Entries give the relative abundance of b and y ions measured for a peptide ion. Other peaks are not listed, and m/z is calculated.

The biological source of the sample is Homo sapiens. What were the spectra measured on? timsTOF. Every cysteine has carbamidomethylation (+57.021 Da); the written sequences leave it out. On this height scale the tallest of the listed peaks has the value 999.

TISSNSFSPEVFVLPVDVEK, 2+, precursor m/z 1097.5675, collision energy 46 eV
302.171 448 b(3)
375.224 175 y(3)
490.251 139 y(4)
503.246 196 b(5)
589.319 536 y(5)
590.278 227 b(6)
686.372 999 y(6)
737.346 397 b(7)
799.456 371 y(7)
824.378 942 b(8)
898.524 221 y(8)
1045.593 402 y(9)
1050.474 376 b(10)
1149.542 278 b(11)
1296.611 155 b(12)
1370.757 345 y(12)
1457.789 237 y(13)
1508.763 211 b(14)
1605.816 268 b(15)

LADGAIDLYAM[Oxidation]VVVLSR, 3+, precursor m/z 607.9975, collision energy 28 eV
357.177 963 b(4)
410.241 675 y(7)(2+)
527.292 999 y(9)(2+)
541.298 639 b(6)
761.919 882 y(14)(2+)
819.432 900 y(15)(2+)
854.951 603 y(16)(2+)

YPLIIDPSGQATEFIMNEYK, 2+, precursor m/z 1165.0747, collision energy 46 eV
261.123 287 b(2)
310.176 195 y(2)
374.207 338 b(3)
439.219 179 y(3)
487.292 150 b(4)
553.262 96 y(4)
600.376 999 b(5)
684.302 131 y(5)
715.403 910 b(6)
944.455 105 y(7)
1174.545 112 y(9)
1614.747 124 y(14)
1645.847 118 b(15)